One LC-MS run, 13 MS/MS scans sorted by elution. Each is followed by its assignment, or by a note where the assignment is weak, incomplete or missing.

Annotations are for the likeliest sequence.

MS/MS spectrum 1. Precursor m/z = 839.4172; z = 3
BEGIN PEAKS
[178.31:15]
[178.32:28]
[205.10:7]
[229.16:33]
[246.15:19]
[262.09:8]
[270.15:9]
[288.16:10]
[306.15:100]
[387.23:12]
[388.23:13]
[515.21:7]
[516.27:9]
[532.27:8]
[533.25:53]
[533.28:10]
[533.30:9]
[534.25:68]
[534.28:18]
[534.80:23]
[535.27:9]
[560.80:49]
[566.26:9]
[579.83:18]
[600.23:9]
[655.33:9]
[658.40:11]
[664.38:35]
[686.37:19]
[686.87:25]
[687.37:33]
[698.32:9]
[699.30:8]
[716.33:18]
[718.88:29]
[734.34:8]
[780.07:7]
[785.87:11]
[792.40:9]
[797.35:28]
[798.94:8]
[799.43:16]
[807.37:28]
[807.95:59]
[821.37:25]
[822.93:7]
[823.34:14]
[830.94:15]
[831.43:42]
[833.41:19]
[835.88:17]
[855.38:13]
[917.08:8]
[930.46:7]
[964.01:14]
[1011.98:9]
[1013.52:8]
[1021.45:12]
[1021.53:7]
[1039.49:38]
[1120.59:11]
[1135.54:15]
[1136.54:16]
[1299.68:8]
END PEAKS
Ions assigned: 792.40 [y6]; 831.43 [y14²⁺]; 964.01 [y16²⁺ +HK]; 1021.53 [y17²⁺ +D]; 262.09 [b2 +TC[+57.0215]]; 855.38 [b7]; 822.93 [y14-NH3²⁺]; 1021.45 [b9-H2O]; 833.41 [p-H2O³⁺]
Sequence: TC[+57.0215]NVDHKPSNTKVDKTVERKC[+57.0215]
Confidence: 0.90
Close rivals: nothing close
Protein match: Immunoglobulin heavy constant gamma 2 (IGHG2, P01859) | Neutral mass: 2515.230 Da

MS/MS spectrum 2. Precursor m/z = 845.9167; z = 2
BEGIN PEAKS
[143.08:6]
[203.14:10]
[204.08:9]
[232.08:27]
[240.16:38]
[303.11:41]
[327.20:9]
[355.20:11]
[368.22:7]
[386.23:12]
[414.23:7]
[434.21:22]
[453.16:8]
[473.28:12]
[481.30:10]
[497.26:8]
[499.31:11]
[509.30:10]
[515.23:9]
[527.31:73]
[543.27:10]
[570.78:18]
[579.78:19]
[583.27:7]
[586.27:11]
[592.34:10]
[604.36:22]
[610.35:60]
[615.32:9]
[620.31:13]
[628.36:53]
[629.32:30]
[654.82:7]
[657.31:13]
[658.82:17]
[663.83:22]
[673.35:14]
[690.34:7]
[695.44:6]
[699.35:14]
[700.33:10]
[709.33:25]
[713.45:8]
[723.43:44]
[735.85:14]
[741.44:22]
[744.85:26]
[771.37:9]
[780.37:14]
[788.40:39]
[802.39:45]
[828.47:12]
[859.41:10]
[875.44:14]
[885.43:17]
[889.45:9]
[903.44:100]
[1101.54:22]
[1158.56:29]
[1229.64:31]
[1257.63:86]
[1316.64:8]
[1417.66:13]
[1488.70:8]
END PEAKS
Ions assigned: 203.14 [y2 +AL]; 434.21 [y4 +C[+57.0215]A]; 788.40 [y8]; 889.45 [y9 +T]; 673.35 [b6]; 802.39 [b7 +E]; 903.44 [b8 +T]; 1101.54 [b10 +PT]; 1158.56 [b11 +G]; 579.78 [b11²⁺]; 1257.63 [b12 +V]; 629.32 [b12²⁺]; 1417.66 [b13 +C[+57.0215]]; 709.33 [b13²⁺]; 1488.70 [b14 +A]; 744.85 [b14²⁺]; 780.37 [b15²⁺ +A]; 885.43 [b8-H2O]; 570.78 [b11-H2O²⁺]; 620.31 [b12-H2O²⁺]; 700.33 [b13-H2O²⁺]; 735.85 [b14-H2O²⁺]; 771.37 [b15-H2O²⁺]; 875.44 [a8]; 1229.64 [a12]; 143.08 [internal AA]; 204.08 [internal C[+57.0215]A-CO]; 232.08 [internal C[+57.0215]A]; 303.11 [internal C[+57.0215]AA]; 355.20 [internal PTGV]; 515.23 [internal PTGVC[+57.0215]]; 586.27 [internal PTGVC[+57.0215]A]
Sequence: LRNTGMETPTGVC[+57.0215]AAL
Confidence: 0.99
Close rivals: nothing close
Protein match: Monocyte differentiation antigen CD14 (CD14, P08571) | Neutral mass: 1689.819 Da

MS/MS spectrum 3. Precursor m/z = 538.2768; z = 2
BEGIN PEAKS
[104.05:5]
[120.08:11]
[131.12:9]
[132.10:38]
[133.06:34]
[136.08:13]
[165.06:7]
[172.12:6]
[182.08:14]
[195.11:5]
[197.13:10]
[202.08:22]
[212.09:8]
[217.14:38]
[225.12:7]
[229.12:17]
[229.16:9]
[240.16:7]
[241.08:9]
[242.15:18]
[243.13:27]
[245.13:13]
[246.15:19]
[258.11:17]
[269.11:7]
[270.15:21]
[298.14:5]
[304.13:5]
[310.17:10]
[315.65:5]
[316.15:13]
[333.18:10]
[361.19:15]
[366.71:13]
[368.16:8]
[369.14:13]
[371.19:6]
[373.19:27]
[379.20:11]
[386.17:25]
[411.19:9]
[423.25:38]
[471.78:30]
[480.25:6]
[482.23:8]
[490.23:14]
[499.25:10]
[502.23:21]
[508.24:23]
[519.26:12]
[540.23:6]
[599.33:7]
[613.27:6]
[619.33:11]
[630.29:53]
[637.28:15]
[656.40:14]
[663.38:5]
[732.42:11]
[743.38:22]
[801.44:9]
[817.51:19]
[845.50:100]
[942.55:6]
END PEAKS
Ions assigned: 132.10 [y1 +L]; 246.15 [y2 +N]; 333.18 [y3 +S]; 245.13 [b2 +MI]; 373.19 [b3 +Q]; 502.23 [b4 +E]; 630.29 [b5 +Q]; 743.38 [b6 +I]; 229.12 [y2-NH3]; 316.15 [y3-NH3]; 613.27 [b5-NH3]; 217.14 [a2]; 368.16 [internal QEQ-H2O]; 371.19 [internal IQE]; 386.17 [internal QEQ]; 499.25 [internal IQEQ]; 104.05 [imm M]
Sequence: MIQEQISNL
Confidence: 0.99
Close rivals: nothing close
Protein match: Keratin, type I cytoskeletal 9 (KRT9, P35527) | Neutral mass: 1074.539 Da

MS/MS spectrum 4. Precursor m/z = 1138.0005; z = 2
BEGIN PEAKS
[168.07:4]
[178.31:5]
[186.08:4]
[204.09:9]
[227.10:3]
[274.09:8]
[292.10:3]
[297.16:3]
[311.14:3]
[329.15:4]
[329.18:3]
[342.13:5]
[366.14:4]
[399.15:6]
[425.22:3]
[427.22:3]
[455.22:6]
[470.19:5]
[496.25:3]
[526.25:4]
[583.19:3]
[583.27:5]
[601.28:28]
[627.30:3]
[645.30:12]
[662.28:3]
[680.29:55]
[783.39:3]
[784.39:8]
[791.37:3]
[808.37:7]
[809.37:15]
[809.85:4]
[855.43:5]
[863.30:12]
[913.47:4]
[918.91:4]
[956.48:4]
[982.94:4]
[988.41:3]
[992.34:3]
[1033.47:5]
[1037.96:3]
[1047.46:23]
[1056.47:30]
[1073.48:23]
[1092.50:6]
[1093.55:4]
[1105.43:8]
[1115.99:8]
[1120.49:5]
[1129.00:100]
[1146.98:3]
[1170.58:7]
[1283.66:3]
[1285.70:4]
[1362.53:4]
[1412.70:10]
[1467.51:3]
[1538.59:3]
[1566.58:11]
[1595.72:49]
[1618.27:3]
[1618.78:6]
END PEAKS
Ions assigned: nothing assigned
Sequence: no reliable match
Neutral mass: 2273.986 Da

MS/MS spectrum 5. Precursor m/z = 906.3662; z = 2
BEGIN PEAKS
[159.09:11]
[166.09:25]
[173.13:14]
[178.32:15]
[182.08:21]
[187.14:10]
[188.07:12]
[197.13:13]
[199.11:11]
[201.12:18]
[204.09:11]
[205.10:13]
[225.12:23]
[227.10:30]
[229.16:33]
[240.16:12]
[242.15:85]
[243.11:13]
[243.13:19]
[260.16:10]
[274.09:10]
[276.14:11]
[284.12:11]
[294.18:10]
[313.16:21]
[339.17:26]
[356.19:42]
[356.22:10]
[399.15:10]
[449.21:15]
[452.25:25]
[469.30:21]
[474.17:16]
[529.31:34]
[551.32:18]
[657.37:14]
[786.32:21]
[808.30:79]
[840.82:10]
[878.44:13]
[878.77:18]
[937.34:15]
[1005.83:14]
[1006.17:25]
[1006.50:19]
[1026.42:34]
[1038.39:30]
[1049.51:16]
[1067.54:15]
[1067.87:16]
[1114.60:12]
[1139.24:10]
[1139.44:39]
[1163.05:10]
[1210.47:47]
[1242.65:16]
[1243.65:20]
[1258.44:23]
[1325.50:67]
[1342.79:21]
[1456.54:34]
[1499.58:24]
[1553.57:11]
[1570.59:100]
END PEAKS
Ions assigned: 166.09 [y1 +F]; 313.16 [y2 +F]; 786.32 [y6]; 937.34 [y7 +E[+21.9819]]; 1038.39 [y8 +T]; 1139.44 [y9 +T]; 1210.47 [y10 +A]; 1325.50 [y11 +D]; 1456.54 [y12 +M]; 1570.59 [y13 +N]; 242.15 [b2 +IQ]; 356.19 [b3 +N]; 1026.42 [b9]; 1499.58 [b13]; 1553.57 [y13-NH3]; 225.12 [b2-NH3]; 339.17 [b3-NH3]; 243.11 [internal QN]; 474.17 [internal PC[+57.0215]TD]
Sequence: IQNMDATTEPC[+57.0215]TDFF, carrying a sodium ion in place of a proton (+21.982 Da) at an undetermined site
Confidence: 0.90
Close rivals: nothing close
Protein match: Neprilysin (MME, P08473) | Neutral mass: 1810.718 Da

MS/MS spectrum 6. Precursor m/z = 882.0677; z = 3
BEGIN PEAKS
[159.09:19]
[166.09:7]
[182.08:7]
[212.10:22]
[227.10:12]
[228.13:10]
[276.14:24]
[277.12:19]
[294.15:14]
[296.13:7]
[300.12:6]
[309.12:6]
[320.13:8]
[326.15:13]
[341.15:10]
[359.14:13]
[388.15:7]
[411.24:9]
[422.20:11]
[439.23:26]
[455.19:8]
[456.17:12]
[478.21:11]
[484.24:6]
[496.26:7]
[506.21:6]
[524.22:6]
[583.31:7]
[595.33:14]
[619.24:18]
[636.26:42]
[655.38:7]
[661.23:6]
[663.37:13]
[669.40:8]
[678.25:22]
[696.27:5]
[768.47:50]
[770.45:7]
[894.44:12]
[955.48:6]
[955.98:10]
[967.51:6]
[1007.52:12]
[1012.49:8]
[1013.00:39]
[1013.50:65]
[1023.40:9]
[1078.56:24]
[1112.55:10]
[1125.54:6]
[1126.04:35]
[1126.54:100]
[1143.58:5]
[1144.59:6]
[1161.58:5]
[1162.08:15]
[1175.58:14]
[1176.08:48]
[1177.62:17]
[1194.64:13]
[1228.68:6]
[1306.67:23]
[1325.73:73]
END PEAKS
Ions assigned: 182.08 [y1 +Y]; 296.13 [y2 +N]; 636.26 [y5 +PEN]; 1023.40 [y9]; 595.33 [b5]; 894.44 [b8 +PSD]; 1007.52 [b9 +I]; 1078.56 [b10 +A]; 1177.62 [b11 +V]; 1306.67 [b12 +E]; 619.24 [y5-NH3]; 159.09 [imm W]
Sequence: VKGFYPSDIAVEWESN[+0.9840]GQPENNY
Confidence: 0.85
Close rivals: none of these, 0.15
Neutral mass: 2643.181 Da

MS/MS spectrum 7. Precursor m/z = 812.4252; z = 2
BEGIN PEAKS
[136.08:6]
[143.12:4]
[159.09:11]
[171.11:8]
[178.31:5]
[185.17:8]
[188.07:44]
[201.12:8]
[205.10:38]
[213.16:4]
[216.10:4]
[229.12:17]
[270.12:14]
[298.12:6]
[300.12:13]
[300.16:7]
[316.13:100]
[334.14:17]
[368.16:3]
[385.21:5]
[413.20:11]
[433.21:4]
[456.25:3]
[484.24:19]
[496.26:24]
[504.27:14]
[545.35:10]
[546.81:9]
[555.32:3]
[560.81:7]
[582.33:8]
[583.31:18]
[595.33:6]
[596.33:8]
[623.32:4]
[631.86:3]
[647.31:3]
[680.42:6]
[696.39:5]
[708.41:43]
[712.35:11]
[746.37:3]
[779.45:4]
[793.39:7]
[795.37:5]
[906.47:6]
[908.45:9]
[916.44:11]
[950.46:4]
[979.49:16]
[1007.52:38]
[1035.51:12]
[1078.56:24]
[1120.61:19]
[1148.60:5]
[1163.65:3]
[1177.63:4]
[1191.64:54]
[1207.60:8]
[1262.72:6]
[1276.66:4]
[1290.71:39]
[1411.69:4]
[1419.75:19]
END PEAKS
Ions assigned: 205.10 [y1 +W]; 334.14 [y2 +E]; 433.21 [y3 +V]; 916.44 [y8]; 1411.69 [y12]; 213.16 [b2 +LV]; 545.35 [b5 +KGF]; 708.41 [b6 +Y]; 1007.52 [b9 +PSD]; 504.27 [b9²⁺]; 1120.61 [b10 +I]; 560.81 [b10²⁺]; 1191.64 [b11 +A]; 596.33 [b11²⁺]; 1290.71 [b12 +V]; 1419.75 [b13 +E]; 316.13 [y2-H2O]; 185.17 [a2]; 680.42 [a6]; 1163.65 [a11]; 1262.72 [a12]; 143.12 [internal AV-CO]; 171.11 [internal AV]; 201.12 [internal DI-CO]; 229.12 [internal DI]; 300.12 [internal PSD]; 300.16 [internal DIA]; 368.16 [internal GFY]; 413.20 [internal PSDI]; 484.24 [internal PSDIA]; 496.26 [internal KGFY]; 583.31 [internal PSDIAV]; 136.08 [imm Y]; 159.09 [imm W]
Sequence: LVKGFYPSDIAVEW
Confidence: 0.99
Close rivals: nothing close
Neutral mass: 1622.836 Da

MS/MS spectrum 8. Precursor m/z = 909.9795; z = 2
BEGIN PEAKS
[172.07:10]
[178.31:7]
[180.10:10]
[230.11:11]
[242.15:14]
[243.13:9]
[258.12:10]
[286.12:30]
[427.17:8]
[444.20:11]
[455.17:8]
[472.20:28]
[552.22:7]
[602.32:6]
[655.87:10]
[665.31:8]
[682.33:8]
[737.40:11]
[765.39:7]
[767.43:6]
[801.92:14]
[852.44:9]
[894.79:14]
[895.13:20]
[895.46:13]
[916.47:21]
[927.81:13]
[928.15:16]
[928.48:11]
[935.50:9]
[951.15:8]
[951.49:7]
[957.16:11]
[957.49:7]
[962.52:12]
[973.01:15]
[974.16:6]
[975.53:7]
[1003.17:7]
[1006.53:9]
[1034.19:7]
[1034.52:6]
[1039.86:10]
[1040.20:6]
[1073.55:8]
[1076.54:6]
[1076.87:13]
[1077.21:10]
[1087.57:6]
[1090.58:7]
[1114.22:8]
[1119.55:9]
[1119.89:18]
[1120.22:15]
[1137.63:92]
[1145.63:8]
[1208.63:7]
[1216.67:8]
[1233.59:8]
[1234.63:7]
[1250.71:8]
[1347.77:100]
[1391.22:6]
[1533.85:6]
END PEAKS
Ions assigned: 1137.63 [y11]; 1250.71 [y12 +I]; 1347.77 [y13 +P]; 1533.85 [y14 +W]; 767.43 [y14²⁺]; 172.07 [b2 +NG]; 286.12 [b3 +N]; 472.20 [b4 +W]; 682.33 [b6 +PI]; 1234.63 [b11]; 455.17 [b4-NH3]; 552.22 [b5-NH3]; 665.31 [b6-NH3]; 258.12 [a3]; 444.20 [a4]; 242.15 [internal VAA]
Sequence: NGNWPIPGERIPDVAAL
Confidence: 0.90
Close rivals: nothing close
Protein match: Renin receptor (ATP6AP2, O75787) | Neutral mass: 1817.944 Da

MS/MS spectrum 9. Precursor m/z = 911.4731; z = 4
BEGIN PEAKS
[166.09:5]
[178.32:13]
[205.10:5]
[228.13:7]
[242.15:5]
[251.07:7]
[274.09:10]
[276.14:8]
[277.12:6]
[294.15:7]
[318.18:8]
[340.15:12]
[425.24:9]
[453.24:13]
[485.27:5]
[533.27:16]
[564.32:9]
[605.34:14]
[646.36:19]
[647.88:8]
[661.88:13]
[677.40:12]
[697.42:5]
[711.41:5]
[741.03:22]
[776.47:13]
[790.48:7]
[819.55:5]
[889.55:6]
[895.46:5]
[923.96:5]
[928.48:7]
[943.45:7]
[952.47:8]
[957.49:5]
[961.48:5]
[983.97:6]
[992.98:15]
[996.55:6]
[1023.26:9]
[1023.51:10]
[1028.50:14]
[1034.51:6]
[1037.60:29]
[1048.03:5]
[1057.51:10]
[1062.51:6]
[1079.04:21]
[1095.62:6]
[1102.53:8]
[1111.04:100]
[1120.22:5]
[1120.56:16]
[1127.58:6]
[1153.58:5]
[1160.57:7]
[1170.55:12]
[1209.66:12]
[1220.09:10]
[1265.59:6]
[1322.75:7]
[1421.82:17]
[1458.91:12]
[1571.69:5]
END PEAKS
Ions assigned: 166.09 [y1 +F]; 1265.59 [y11]; 923.96 [y18²⁺]; 952.47 [y19²⁺ +G]; 1062.51 [y21²⁺ +GY]; 1111.04 [y22²⁺ +P]; 741.03 [y22³⁺]; 1160.57 [y23²⁺ +V]; 646.36 [b6]; 996.55 [b10]; 1095.62 [b11 +V]; 1209.66 [b12 +N]; 605.34 [b12²⁺]; 1322.75 [b13 +I]; 661.88 [b13²⁺]; 1421.82 [b14 +V]; 711.41 [b14²⁺]; 318.18 [y3-H2O]; 1079.04 [y22-CH4SO²⁺]; 1102.53 [y22-NH3²⁺]; 425.24 [b4-NH3]; 205.10 [internal GF]; 228.13 [internal NI]; 276.14 [internal AGF]; 564.32 [internal PPGVVN]
Sequence: IKEAGFPPGVVNIVPGYGPTAGAAISSHM[+15.9949]DIDKVAF at M+1
Confidence: 0.85
Close rivals: none of these, 0.15
Protein match: Aldehyde dehydrogenase 1A1 (ALDH1A1, P00352) | Neutral mass: 3641.863 Da (M+1 peak)

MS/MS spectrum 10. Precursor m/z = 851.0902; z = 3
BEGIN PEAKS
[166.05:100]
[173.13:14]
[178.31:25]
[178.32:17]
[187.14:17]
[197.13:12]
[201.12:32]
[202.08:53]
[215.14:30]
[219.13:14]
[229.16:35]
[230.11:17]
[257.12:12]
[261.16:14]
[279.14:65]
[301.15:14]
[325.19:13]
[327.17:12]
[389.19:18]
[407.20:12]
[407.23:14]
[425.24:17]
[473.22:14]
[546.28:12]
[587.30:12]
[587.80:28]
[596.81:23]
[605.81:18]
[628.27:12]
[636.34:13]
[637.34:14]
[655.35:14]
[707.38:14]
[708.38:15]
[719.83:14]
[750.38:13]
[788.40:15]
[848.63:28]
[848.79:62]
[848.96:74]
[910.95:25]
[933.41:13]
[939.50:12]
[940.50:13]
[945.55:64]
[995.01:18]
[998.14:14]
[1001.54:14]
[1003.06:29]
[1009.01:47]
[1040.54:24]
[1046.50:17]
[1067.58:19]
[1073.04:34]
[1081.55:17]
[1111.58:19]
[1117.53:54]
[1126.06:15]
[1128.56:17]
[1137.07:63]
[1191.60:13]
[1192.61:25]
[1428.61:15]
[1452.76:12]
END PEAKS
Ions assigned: 166.05 [y1 +M[+15.9949]]; 279.14 [y2 +I]; 407.20 [y3 +Q]; 788.40 [y7]; 1126.06 [y19²⁺]; 202.08 [b2 +SN]; 301.15 [b3 +V]; 933.41 [b8]; 1046.50 [b9 +I]; 1117.53 [b10 +A]; 910.95 [b16²⁺]; 1009.01 [b18²⁺ +PV]; 1073.04 [b19²⁺ +Q]; 1137.07 [b20²⁺ +Q]; 215.14 [y2-CH4SO]; 389.19 [y3-H2O]; 1128.56 [b20-NH3²⁺]; 325.19 [internal PVQ]
Sequence: SNVTDEMRIAKEEIFGPVQQIM[+15.9949]
Confidence: 0.99
Close rivals: nothing close
Protein match: Aldehyde dehydrogenase 1A1 (ALDH1A1, P00352) | Neutral mass: 2550.249 Da

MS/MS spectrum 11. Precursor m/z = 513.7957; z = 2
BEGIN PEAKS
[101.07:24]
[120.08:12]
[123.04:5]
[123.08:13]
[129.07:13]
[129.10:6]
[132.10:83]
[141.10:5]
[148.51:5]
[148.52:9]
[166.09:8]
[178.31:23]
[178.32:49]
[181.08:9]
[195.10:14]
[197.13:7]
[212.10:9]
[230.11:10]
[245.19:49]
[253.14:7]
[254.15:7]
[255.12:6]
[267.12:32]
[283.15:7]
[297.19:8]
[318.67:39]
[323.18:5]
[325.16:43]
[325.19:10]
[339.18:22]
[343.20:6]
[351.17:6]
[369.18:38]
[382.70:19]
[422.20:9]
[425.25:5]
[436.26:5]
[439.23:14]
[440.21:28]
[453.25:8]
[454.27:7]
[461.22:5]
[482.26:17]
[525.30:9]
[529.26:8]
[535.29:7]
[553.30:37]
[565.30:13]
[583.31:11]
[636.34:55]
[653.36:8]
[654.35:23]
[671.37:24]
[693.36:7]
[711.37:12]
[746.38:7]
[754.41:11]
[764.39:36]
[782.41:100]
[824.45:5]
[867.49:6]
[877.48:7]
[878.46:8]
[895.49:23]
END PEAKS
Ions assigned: 132.10 [y1 +L]; 245.19 [y2 +L]; 325.19 [b4]; 440.21 [b5 +D]; 553.30 [b6 +L]; 654.35 [b7 +T]; 782.41 [b8 +Q]; 895.49 [b9 +L]; 422.20 [b5-H2O]; 535.29 [b6-H2O]; 636.34 [b7-H2O]; 764.39 [b8-H2O]; 877.48 [b9-H2O]; 878.46 [b9-NH3]; 141.10 [a2]; 297.19 [a4]; 525.30 [a6]; 754.41 [a8]; 867.49 [a9]; 212.10 [internal TQ-H2O]; 230.11 [internal TQ]; 254.15 [internal PGV]; 343.20 [internal LTQ]; 369.18 [internal PGVD]; 482.26 [internal PGVDL]; 583.31 [internal PGVDLT]; 101.07 [imm Q]
Sequence: APGVDLTQLL
Confidence: 0.99
Close rivals: nothing close
Protein match: Keratin, type I cytoskeletal 10 (KRT10, P13645) | Neutral mass: 1025.577 Da

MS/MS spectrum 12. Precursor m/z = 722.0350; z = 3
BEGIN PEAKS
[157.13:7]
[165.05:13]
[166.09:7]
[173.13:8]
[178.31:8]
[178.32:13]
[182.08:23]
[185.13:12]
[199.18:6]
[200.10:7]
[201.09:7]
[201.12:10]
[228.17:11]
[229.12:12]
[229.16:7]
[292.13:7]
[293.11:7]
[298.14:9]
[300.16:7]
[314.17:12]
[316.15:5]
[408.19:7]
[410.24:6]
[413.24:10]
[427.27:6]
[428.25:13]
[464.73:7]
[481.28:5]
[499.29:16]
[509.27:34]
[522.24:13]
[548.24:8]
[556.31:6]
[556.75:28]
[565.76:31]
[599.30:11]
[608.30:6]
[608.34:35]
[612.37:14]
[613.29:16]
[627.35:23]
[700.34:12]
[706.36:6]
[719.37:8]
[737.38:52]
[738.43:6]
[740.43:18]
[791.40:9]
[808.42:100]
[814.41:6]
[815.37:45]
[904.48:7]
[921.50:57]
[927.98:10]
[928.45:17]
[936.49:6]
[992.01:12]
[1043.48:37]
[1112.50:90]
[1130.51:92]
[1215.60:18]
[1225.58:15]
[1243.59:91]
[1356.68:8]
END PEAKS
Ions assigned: 182.08 [y1 +Y]; 509.27 [y4 +KAQ]; 608.34 [y5 +V]; 737.38 [y6 +E]; 808.42 [y7 +A]; 921.50 [y8 +I]; 700.34 [b6]; 815.37 [b7 +D]; 408.19 [b7²⁺]; 928.45 [b8 +L]; 464.73 [b8²⁺]; 1043.48 [b9 +D]; 522.24 [b9²⁺]; 1130.51 [b10 +S]; 565.76 [b10²⁺]; 1243.59 [b11 +I]; 1356.68 [b12 +I]; 927.98 [b17²⁺]; 992.01 [b18²⁺ +Q]; 292.13 [y2-H2O]; 293.11 [y2-NH3]; 719.37 [y6-H2O]; 791.40 [y7-NH3]; 904.48 [y8-NH3]; 1112.50 [b10-H2O]; 556.75 [b10-H2O²⁺]; 1225.58 [b11-H2O]; 613.29 [b11-H2O²⁺]; 1215.60 [a11]; 157.13 [internal IA-CO]; 173.13 [internal SL-CO]; 185.13 [internal IA]; 200.10 [internal AQ]; 201.09 [internal AE]; 201.12 [internal SL]; 228.17 [internal VK]; 229.12 [internal LD]; 298.14 [internal SLD-H2O]; 300.16 [internal AEV]; 314.17 [internal IAE]; 316.15 [internal SLD]; 413.24 [internal IAEV]; 427.27 [internal VKAQ]; 428.25 [internal AEVK]
Sequence: DNNRSLDLDSIIAEVKAQY
Confidence: 0.85
Close rivals: none of these, 0.15
Neutral mass: 2163.083 Da

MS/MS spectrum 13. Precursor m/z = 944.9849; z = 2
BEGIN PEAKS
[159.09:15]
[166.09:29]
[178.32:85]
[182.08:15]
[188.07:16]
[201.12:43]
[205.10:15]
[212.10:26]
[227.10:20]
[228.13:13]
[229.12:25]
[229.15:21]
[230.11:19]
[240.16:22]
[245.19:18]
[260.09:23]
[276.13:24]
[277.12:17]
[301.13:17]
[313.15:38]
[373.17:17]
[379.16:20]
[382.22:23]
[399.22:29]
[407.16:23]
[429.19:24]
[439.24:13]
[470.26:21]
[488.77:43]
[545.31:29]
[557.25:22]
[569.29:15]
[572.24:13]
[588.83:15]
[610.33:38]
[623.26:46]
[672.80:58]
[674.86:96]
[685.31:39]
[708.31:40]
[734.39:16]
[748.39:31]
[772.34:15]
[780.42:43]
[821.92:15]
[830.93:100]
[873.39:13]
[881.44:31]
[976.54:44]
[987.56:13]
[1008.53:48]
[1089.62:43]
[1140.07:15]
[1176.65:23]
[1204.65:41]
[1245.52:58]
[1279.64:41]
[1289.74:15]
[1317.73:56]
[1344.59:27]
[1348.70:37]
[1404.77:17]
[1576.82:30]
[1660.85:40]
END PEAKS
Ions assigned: 166.09 [y1 +F]; 313.15 [y2 +F]; 572.24 [y5 +SGD]; 881.44 [y8 +PVL]; 1279.64 [y12]; 1660.85 [y16]; 830.93 [y16²⁺]; 229.12 [b2 +VE]; 610.33 [b6]; 1008.53 [b10]; 1204.65 [b12 +PV]; 1317.73 [b13 +L]; 1404.77 [b14 +S]; 1576.82 [b16 +GD]; 821.92 [y16-H2O²⁺]; 201.12 [a2]; 1176.65 [a12]; 1289.74 [a13]; 260.09 [internal SGD]; 373.17 [internal LSGD]; 382.22 [internal PGAR]; 407.16 [internal SGDF]; 569.29 [internal PVLSGD]
Sequence: VEPGARPPGFPVLSGDFF
Confidence: 0.90
Close rivals: nothing close
Protein match: Alpha-mannosidase 2x (MAN2A2, P49641) | Neutral mass: 1887.955 Da

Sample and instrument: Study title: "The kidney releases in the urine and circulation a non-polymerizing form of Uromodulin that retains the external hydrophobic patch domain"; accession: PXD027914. Taxonomy: Homo sapiens. Proteolysis: chymotrypsin. The method of fragmentation was HCD.